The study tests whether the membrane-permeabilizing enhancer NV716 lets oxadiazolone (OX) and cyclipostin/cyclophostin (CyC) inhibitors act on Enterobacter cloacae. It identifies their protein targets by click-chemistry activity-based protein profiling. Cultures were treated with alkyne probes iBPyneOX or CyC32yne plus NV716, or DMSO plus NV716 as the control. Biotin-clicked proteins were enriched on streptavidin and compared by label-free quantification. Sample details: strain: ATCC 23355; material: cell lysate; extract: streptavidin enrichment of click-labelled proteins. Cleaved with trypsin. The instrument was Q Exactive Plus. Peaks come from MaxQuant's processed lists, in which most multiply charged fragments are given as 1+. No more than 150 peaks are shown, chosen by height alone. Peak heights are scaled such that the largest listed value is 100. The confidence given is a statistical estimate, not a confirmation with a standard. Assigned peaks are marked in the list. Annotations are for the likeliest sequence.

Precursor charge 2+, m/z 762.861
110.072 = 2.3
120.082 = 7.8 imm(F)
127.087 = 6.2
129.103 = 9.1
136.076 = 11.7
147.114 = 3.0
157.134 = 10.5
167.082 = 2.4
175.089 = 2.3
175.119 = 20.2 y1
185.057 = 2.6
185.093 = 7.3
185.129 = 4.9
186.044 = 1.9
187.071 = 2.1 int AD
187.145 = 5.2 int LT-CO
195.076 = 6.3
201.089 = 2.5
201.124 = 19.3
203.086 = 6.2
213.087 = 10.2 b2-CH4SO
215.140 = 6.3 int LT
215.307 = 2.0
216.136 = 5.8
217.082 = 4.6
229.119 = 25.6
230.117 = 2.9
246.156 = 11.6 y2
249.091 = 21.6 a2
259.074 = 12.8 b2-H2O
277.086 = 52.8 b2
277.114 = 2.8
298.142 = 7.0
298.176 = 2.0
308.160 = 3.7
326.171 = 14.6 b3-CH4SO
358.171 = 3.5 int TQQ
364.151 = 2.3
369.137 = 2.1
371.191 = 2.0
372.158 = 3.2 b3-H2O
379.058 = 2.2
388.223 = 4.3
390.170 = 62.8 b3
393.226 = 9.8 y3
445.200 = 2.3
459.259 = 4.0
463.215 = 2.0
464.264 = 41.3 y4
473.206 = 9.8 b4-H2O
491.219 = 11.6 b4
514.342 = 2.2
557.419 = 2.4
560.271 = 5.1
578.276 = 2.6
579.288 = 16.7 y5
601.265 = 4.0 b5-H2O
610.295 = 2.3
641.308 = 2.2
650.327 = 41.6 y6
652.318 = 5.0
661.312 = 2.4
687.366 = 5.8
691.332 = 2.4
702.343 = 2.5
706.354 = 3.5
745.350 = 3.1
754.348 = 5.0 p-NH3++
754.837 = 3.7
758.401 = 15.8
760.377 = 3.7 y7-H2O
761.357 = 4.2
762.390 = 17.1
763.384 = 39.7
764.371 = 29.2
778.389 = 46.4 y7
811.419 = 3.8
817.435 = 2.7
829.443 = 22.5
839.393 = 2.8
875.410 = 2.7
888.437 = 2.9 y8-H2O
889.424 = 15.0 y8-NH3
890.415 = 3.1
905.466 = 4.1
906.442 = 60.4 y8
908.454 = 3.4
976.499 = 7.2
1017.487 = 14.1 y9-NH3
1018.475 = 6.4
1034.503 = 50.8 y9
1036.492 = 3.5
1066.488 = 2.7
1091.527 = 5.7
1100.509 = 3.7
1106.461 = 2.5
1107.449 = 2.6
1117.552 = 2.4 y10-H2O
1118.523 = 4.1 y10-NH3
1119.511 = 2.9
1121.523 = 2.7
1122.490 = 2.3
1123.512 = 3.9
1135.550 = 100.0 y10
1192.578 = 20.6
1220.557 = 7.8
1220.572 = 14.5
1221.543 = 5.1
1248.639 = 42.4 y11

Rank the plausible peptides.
{"M[Oxidation]ELTQQQADAFAR": "almost certain, 99%"}

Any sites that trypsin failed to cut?
No.